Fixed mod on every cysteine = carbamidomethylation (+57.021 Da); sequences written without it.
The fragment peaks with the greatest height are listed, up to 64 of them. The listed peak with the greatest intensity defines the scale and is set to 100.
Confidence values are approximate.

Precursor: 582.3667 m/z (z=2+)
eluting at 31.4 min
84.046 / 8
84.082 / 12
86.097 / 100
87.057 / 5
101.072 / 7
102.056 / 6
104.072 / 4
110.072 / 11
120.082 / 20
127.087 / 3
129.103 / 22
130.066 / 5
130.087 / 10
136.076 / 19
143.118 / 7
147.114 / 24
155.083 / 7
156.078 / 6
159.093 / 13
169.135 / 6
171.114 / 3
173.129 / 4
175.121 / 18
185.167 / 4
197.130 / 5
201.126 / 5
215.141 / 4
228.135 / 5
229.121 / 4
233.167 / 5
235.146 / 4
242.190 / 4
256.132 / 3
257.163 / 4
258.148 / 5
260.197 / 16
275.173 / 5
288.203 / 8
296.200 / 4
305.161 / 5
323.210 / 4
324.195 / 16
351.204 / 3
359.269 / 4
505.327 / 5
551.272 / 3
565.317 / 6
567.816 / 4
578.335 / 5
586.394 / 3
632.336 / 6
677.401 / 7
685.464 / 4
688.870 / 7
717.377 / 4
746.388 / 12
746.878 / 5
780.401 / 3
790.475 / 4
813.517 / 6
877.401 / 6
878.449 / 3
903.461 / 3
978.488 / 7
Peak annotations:
86.097 Imm-L/I
147.114 y1
129.103 y1-H2O
84.082 Imm-K-NH3
130.087 y1-NH3
84.046 Imm-Q-NH3
155.083 b2
101.072 Imm-Q
677.401 b7
813.517 y7
258.148 y2-NH3
505.327 y9²⁺
275.173 y2
578.335 b6
685.464 y6
323.210 a4
257.163 y2-H2O
127.087 a2
586.394 y5
351.204 b4
Top hit: PGPVQVVLVQK - secure
PTMs: none | Explained intensity: 45% | Backbone bonds with an ion: 7 of 10 | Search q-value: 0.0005 | From protein: Atlastin-3 (ATL3, Q6DD88) | Protein positions: 24-34 | Protein's organism: Homo sapiens | Neutral mass: 1162.719 Da | Order not shown by the fragments: P1-G2, P3-V4, L8-V9

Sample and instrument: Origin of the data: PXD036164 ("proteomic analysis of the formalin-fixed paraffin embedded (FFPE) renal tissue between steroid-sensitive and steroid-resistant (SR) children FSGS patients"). Organism of origin: Homo sapiens. Conditions of this sample: material: kidney biopsy, formalin-fixed paraffin-embedded; clinical group: focal segmental glomerulosclerosis (children). Proteolysis was carried out with trypsin. Instrument and fragmentation method: Q Exactive HF, HCD.